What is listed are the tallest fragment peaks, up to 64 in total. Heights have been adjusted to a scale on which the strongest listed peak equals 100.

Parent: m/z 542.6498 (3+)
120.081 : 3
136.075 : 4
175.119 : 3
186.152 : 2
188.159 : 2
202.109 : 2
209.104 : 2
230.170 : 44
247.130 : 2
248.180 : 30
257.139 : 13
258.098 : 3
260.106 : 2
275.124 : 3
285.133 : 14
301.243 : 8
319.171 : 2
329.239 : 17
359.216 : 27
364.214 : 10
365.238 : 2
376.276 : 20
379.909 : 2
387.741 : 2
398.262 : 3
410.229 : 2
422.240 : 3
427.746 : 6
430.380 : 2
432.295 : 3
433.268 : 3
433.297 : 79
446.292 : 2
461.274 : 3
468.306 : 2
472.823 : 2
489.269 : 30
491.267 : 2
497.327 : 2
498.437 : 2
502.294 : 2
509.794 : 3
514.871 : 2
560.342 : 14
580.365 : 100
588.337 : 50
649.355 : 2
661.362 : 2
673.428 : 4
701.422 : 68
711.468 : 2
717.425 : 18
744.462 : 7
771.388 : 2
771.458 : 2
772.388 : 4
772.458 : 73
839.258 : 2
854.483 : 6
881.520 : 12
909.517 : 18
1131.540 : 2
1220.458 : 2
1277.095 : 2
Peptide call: [TMT6plex]-VC[Carbamidomethyl]VLAHHFGK[TMT6plex]
Probability: 99%
Modifications: a TMT 6/10/11-plex tag on the N-terminus, carbamidomethylation on C2 and a TMT 6/10/11-plex tag on K10
Theoretical neutral mass: 1624.9277 Da
Precursor error: -0.1 ppm
Bonds covered: 9 of 9
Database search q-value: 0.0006
From protein: Hemoglobin subunit beta (HBB, P68871)
Precursor neutral mass: 1624.928 Da
Stretches of unproven order: none
Identified fragments:
120.081 : 3 imm. F
136.075 : 4 n/a
175.119 : 3 n/a
186.152 : 2 n/a
188.159 : 2 n/a
202.109 : 2 n/a
209.104 : 2 int AH
230.170 : 44 intact tag
247.130 : 2 int HH-CO
248.180 : 30 n/a
257.139 : 13 int HF-CO
258.098 : 3 n/a
260.106 : 2 int C[Carbamidomethyl]V
275.124 : 3 int HH
285.133 : 14 int HF
301.243 : 8 a1
319.171 : 2 n/a
329.239 : 17 b1
359.216 : 27 y4^2+
364.214 : 10 n/a
365.238 : 2 n/a
376.276 : 20 y1
379.909 : 2 n/a
387.741 : 2 n/a
398.262 : 3 n/a
410.229 : 2 n/a
422.240 : 3 n/a
427.746 : 6 y5^2+
430.380 : 2 n/a
432.295 : 3 n/a
433.268 : 3 n/a
433.297 : 79 y2
446.292 : 2 n/a
461.274 : 3 a2
468.306 : 2 n/a
472.823 : 2 n/a
489.269 : 30 b2
491.267 : 2 n/a
497.327 : 2 n/a
498.437 : 2 n/a
502.294 : 2 n/a
509.794 : 3 n/a
514.871 : 2 n/a
560.342 : 14 a3
580.365 : 100 y3
588.337 : 50 b3
649.355 : 2 y9^2+
661.362 : 2 n/a
673.428 : 4 a4
701.422 : 68 b4
711.468 : 2 n/a
717.425 : 18 y4
744.462 : 7 a5
771.388 : 2 n/a
771.458 : 2 n/a
772.388 : 4 n/a
772.458 : 73 b5
839.258 : 2 n/a
854.483 : 6 y5
881.520 : 12 a6
909.517 : 18 b6
1131.540 : 2 n/a
1220.458 : 2 n/a
1277.095 : 2 n/a

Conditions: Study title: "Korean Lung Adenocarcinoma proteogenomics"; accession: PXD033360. organism=Homo sapiens. Recorded for this sample: material: lung tissue; clinical group: never-smoker lung adenocarcinoma without EGFR or ALK alteration; extract: tryptic peptides, high-pH reversed-phase fraction, global proteome; fraction: 4. Digestion: trypsin. Instrument: Q Exactive (fragmentation by HCD).